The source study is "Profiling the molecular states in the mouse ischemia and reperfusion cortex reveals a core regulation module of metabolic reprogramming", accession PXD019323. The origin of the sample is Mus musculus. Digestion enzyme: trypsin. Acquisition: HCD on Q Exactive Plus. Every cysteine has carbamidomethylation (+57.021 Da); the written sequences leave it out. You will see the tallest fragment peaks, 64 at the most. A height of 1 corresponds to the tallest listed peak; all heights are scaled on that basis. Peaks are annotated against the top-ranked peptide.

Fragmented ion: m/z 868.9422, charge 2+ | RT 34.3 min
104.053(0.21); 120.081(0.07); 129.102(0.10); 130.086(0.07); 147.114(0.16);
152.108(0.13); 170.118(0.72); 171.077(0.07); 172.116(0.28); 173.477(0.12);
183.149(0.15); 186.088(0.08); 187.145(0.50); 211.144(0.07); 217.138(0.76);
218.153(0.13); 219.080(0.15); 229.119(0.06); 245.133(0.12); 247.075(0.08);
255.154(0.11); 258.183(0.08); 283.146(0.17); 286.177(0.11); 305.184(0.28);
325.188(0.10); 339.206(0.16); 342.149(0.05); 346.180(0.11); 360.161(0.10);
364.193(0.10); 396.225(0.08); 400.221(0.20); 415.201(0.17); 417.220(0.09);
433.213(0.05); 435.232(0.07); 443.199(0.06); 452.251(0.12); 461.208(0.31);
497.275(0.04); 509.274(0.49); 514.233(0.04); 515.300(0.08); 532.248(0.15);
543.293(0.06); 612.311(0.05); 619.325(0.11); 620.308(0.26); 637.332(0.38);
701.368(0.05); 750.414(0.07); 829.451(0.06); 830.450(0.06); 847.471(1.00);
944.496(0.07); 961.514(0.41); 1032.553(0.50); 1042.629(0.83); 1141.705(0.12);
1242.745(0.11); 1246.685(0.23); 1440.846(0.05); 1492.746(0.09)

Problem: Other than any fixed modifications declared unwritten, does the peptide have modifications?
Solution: Yes. To report: hydroxyisobutyrylation on K5.

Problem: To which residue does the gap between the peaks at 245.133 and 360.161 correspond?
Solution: The gap comes to 115.028. The residue that fits is aspartate (D), residue mass 115.027.

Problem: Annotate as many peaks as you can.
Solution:
147.114 → y1 +K
218.153 → y2 +A
305.184 → y3 +S
452.251 → y4 +F
509.274 → y5 +G
637.332 → y6 +Q
750.414 → y7 +I
847.471 → y8 +P
961.514 → y9 +N
1032.553 → y10 +A
1246.685 → y11 +K[hydroxyisobutyryl]
1492.746 → y13 +DM
245.133 → b2 +ML
360.161 → b3 +D
129.102 → y1-H2O
130.086 → y1-NH3
619.325 → y6-H2O
620.308 → y6-NH3
830.450 → y8-NH3
944.496 → y9-NH3
342.149 → b3-H2O
217.138 → a2
183.149 → int PI-CO
186.088 → int AN
211.144 → int PI
219.080 → int DM-CO
229.119 → int LD
247.075 → int DM
258.183 → int K[hydroxyisobutyryl]A-CO
286.177 → int K[hydroxyisobutyryl]A
325.188 → int NPI
339.206 → int PIQ
346.180 → int MK[hydroxyisobutyryl]
396.225 → int ANPI
400.221 → int K[hydroxyisobutyryl]AN
417.220 → int MK[hydroxyisobutyryl]A
461.208 → int DMK[hydroxyisobutyryl]
497.275 → int K[hydroxyisobutyryl]ANP
532.248 → int DMK[hydroxyisobutyryl]A
543.293 → int PIQGF
104.053 → imm. M
120.081 → imm. F

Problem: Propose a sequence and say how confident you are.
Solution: MLDMK[hydroxyisobutyryl]ANPIQGFSAK (90%)

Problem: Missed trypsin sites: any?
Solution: No missed sites.

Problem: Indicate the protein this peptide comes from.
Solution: Cytochrome c oxidase subunit 4 isoform 1, mitochondrial (Cox4i1, P19783), residues 145 to 159.